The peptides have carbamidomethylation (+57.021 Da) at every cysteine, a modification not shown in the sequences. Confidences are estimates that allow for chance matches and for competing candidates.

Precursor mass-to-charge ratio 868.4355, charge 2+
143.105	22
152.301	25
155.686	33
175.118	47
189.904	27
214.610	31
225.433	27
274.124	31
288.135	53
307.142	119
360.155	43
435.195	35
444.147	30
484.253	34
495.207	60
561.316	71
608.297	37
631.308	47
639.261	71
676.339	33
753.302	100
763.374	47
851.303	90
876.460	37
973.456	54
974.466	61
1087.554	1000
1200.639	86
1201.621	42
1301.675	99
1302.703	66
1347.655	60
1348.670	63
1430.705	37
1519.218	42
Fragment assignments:
y(1) +R 175.118
y(4) +LCL 561.316
y(5) +D 676.339
y(6) +S 763.374
y(7) +I 876.460
y(9) +PN 1087.554
y(10) +L 1200.639
y(11) +T 1301.675
y(12) +E 1430.705
b(4) 435.195
b(3)-H2O 288.135
b(6)-H2O 631.308
Top hit: ASFETLPNISDLCLR, probability 99%
Molecular formula: C75H122N20O25S
Precursor mass error: -2.7 ppm
Matched intensity: 58%
Bonds covered: 9 of 14
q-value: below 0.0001
Protein's organism: Homo sapiens
Observed mass: 1734.856 Da

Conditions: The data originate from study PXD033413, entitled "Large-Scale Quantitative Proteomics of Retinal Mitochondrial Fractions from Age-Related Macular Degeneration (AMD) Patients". The sample comes from Homo sapiens. The sample: material: retinal pigment epithelium, organelle-enriched fraction; clinical group: no AMD (Minnesota Grading System stage 1). The peptides come from proteins digested with trypsin. Instrument used: Orbitrap Fusion Lumos.